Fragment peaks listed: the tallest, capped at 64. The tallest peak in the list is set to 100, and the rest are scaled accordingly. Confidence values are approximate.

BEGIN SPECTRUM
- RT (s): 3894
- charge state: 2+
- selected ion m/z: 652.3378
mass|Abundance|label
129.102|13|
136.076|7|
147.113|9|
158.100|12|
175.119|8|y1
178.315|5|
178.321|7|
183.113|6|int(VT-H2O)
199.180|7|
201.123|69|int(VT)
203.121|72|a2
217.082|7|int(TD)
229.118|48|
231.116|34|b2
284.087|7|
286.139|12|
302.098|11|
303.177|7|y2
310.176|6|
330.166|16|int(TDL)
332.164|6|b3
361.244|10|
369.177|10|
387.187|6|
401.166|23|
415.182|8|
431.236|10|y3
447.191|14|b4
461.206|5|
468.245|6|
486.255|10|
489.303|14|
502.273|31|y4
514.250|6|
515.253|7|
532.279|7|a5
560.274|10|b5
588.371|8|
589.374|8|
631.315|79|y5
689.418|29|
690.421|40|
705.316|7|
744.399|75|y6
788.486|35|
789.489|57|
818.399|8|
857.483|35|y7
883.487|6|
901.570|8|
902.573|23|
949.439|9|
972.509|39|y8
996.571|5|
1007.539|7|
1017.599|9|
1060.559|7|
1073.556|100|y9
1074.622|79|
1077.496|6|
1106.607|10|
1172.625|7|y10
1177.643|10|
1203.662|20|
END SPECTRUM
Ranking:
* MVTDLIEAQQR (firm, 99%)
Modifications: none | Molecular formula: C54H94N16O19S | Calculated mass: 1302.6602 Da | Mass error: +0.7 ppm | Bonds covered: 10 of 10 | Neutral mass: 1302.661 Da | Order not fixed by the main ion series: none
Another precursor seems to contribute: VEGDIVTVQTLK, 2+, precursor 651.37. Ions: y1 147.11, b2 229.12, b3 286.14, y3 361.24, b4 401.17, y4 489.30, b5 514.25, y5 588.37, y6 689.42, y7 788.49, y8 901.57

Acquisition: Sample conditions: organism: Homo sapiens; method: Orbitrap Fusion Lumos, trypsin digest, EThcD. The digesting enzyme was trypsin. Fragmentation by HCD.